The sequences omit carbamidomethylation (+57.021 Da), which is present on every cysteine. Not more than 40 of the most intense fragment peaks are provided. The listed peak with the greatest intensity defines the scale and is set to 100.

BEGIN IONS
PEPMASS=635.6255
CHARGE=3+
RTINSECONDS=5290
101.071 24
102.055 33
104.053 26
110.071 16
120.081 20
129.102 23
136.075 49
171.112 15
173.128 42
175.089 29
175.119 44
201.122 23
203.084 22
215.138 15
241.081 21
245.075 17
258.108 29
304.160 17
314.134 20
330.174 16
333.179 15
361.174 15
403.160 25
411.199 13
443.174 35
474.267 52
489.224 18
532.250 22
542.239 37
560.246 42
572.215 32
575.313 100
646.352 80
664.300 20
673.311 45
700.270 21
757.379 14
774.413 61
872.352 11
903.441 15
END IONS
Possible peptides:
1. MASGGGVPTDEEQATGLER (99%)
Mods: none | Elemental formula: C76H125N23O32S | Theoretical neutral mass: 1903.8582 Da | Precursor error: -1.8 ppm | From protein: Cytochrome c oxidase subunit 5B, mitochondrial (COX5B, P10606) | Residues: 31-49 | Species: Homo sapiens | Precursor neutral mass: 1903.855 Da | Order taken from the database: M1-A2, S3-V7, P8-E11, G16-L17
Annotation: 175.119 -> y1; 304.160 -> y2; 474.267 -> y4; 575.313 -> y5; 646.352 -> y6; 774.413 -> y7; 903.441 -> y8; 673.311 -> y12^2; 203.084 -> b2; 560.246 -> b7; 757.379 -> y7-NH3; 664.300 -> y12-H2O^2; 443.174 -> b6-H2O; 542.239 -> b7-H2O; 175.089 -> a2; 532.250 -> a7; 171.112 -> GL internal; 245.075 -> DE internal; 258.108 -> EQ internal; 314.134 -> PTD internal; 572.215 -> PTDEE internal; 101.071 -> immonium Q; 102.055 -> immonium E; 104.053 -> immonium M

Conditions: The biological material was derived from Homo sapiens. The sample: material: colorectal tissue, microdissected cells (FFPE); clinical group: cancer. Fragmentation type: HCD.